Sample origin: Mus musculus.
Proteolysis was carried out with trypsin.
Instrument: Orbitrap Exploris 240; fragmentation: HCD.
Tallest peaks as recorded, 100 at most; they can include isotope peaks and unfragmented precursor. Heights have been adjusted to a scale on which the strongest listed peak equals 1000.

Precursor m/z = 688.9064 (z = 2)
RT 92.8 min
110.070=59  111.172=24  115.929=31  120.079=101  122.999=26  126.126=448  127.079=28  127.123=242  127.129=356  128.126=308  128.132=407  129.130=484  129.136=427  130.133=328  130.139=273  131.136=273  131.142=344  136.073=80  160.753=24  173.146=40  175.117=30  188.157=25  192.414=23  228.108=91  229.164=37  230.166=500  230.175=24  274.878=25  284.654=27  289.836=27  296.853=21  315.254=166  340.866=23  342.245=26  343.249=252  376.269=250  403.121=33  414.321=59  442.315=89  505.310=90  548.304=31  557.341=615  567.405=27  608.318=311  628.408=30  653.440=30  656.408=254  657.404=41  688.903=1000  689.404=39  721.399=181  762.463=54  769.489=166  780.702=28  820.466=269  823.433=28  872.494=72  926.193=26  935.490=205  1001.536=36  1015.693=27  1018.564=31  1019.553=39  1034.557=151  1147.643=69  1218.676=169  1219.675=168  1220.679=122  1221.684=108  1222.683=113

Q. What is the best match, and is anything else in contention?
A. [TMT6plex]-LVDVICEK[TMT6plex], 99%

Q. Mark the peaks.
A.
tag reporter 126.126
tag reporter 127.123
tag reporter 127.129
tag reporter 128.126
tag reporter 128.132
tag reporter 129.130
tag reporter 129.136
tag reporter 130.133
tag reporter 130.139
tag reporter 131.136
tag reporter 131.142
cleaved tag 230.166
a_1 315.254
b_1 343.249
y_1 376.269
a_2 414.321
b_2 442.315
y_2 505.310
b_3 557.341
y_3 608.318
a_4 628.408
b_4 656.408
precursor(2+) 688.903
precursor(2+)+i 689.404
y_4 721.399
b_5 769.489
y_5 820.466
b_6 872.494
y_6 935.490
b_7 1001.536
y_7 1034.557